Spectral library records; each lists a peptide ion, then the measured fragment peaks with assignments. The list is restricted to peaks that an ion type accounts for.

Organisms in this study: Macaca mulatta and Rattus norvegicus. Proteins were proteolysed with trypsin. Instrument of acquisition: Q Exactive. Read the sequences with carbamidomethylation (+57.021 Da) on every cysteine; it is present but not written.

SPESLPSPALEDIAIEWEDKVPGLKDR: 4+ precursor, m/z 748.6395
BEGIN PEAKS
282.180;51 int PAL,
296.122;100 b(3)-H2O,
300.154;52 int DIA,
314.133;93 b(3),
343.201;120 y(6)²⁺,
353.181;100 int PSPA,
358.159;104 int LED,
383.154;176 b(4)-H2O,
401.166;99 b(4),
429.200;49 int ALED,
486.254;98 a(5),
496.239;242 b(5)-H2O,
514.247;183 b(5),
526.251;117 int PALED,
588.345;47 y(5),
595.303;56 int PSPALE,
671.854;130 y(11)²⁺,
680.322;133 b(7)-H2O,
685.397;999 y(6),
698.333;152 b(7),
727.371;63 y(12)-H2O²⁺,
736.376;125 y(12)²⁺,
765.404;93 y(20)³⁺,
784.467;166 y(7),
792.920;134 y(13)²⁺,
828.438;242 y(14)²⁺,
848.409;62 b(9)-H2O,
866.421;242 b(9),
884.982;91 y(15)²⁺,
912.564;131 y(8),
942.495;199 y(16)²⁺,
979.506;46 b(10),
998.511;51 y(17)-NH3²⁺,
1007.012;153 y(17)²⁺,
1027.593;122 y(9),
1063.557;78 y(18)²⁺,
1064.058;115 y(18)²⁺+i,
1099.071;73 y(19)²⁺,
1147.602;71 y(20)²⁺,
1156.627;78 y(10),
1223.574;186 b(12),
1342.711;101 y(11),
1471.732;106 y(12)
END PEAKS
Probability correct: 0.90
Next best: PSESLPSPALEDIAIEWEDKVPGLKDR (prob. 0.10)